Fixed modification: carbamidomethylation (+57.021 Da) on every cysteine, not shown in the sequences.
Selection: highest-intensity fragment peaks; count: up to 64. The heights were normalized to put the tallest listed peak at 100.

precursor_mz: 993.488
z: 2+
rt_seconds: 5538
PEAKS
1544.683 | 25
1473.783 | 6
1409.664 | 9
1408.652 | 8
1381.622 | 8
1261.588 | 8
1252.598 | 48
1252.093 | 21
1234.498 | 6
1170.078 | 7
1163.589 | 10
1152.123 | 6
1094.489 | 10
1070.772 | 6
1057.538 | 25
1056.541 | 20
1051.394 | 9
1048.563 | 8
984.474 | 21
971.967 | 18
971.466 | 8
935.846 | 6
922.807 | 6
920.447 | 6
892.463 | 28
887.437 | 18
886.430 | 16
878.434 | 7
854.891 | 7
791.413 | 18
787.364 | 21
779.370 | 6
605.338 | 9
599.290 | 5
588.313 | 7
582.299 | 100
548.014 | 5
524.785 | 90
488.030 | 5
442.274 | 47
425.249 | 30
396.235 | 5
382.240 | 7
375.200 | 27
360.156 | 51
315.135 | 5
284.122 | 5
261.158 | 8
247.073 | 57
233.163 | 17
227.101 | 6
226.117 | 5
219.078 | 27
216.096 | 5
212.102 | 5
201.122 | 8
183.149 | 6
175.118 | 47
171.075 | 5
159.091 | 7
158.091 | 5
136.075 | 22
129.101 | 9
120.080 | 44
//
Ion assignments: [(120.080, "imm. F"), (136.075, "imm. Y"), (158.091, "y1-17"), (159.091, "imm. W"), (175.118, "y1"), (233.163, "a2"), (261.158, "b2"), (375.200, "b3"), (425.249, "y4-17"), (442.274, "y4"), (524.785, "y8^2"), (582.299, "y9^2"), (588.313, "y5-17"), (605.338, "y5"), (791.413, "y6"), (854.891, "y13-17^2"), (892.463, "y7"), (984.474, "precursor-18^2"), (1048.563, "y8"), (1094.489, "b8"), (1163.589, "y9"), (1261.588, "y10-17"), (1381.622, "b10"), (1408.652, "y11-17"), (1409.664, "y11-17 M+1"), (1544.683, "b11")]
Sequences that fit:
1. FLNWFDDRTWYPLGR [high, 99%]
Modifications: none | Chemical formula: C96H128N24O23 | Theoretical neutral mass: 1984.9584 Da | Explained intensity: 56% | Bonds covered: 9 of 14 | Protein match: Dolichyl-diphosphooligosaccharide--protein glycosyltransferase subunit STT3 (STT3, P39007) | Location: 66-80 | Organism: Saccharomyces cerevisiae | Measured neutral mass: 1984.961 Da | Order taken from the database: F1-L2, W4-D6, P12-G14

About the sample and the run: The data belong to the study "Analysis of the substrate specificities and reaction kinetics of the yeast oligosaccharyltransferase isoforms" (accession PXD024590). Sample organism: Saccharomyces cerevisiae. The protease used was trypsin. The instrument in this experiment was Q Exactive; ions were fragmented by HCD.